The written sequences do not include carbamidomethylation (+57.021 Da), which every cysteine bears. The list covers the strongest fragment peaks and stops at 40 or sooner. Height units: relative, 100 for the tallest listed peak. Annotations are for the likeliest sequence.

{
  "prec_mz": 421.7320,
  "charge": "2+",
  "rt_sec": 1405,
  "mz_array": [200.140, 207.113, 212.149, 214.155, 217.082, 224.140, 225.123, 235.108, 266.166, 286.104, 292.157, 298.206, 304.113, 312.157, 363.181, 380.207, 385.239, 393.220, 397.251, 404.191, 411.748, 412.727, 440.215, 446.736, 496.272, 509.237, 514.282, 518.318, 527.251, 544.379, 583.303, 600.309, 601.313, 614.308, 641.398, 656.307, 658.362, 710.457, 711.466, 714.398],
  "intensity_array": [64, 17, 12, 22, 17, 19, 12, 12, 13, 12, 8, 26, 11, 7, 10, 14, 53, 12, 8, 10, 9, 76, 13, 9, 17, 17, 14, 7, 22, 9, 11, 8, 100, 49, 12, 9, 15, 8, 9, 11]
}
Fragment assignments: [(298.206, "y2 +FK(+4)"), (385.239, "y3 +S"), (514.282, "y4 +E"), (601.313, "y5 +S"), (714.398, "y6 +L"), (496.272, "y4-H2O"), (583.303, "y5-H2O"), (292.157, "y5-H2O++"), (224.140, "b2-H2O"), (225.123, "b2-NH3"), (312.157, "b3-NH3"), (440.215, "b4-H2O"), (527.251, "b5-H2O"), (214.155, "a2"), (412.727, "prec-H2O++"), (207.113, "internal-SF-CO"), (217.082, "internal-SE"), (235.108, "internal-SF"), (286.104, "internal-SES-H2O"), (304.113, "internal-SES")]
Top hit: QLSESFK(+4) [99%]
PTMs: a SILAC label on K7
Molecular formula: C37H55[2H]4N9O13
Monoisotopic mass: 841.4483 Da
Share of listed intensity explained: 61%
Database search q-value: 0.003
Protein: FACT complex subunit SSRP1 (SSRP1, Q08945)
Location: 655-661
Neutral mass: 841.449 Da

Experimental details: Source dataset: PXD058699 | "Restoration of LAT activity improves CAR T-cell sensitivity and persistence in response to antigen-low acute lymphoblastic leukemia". Sample organism: Homo sapiens. The sample: strain: Jurkat (CD22BBz CAR clone) co-incubated with NALM6; material: cells; time: 15 min co-incubation; extract: phosphopeptides (TiO2 and Fe-NTA enrichment); fraction: high pH fraction 6. Enzyme used for proteolysis: trypsin. Precursors were fragmented using HCD; instrument: Q Exactive HF-X.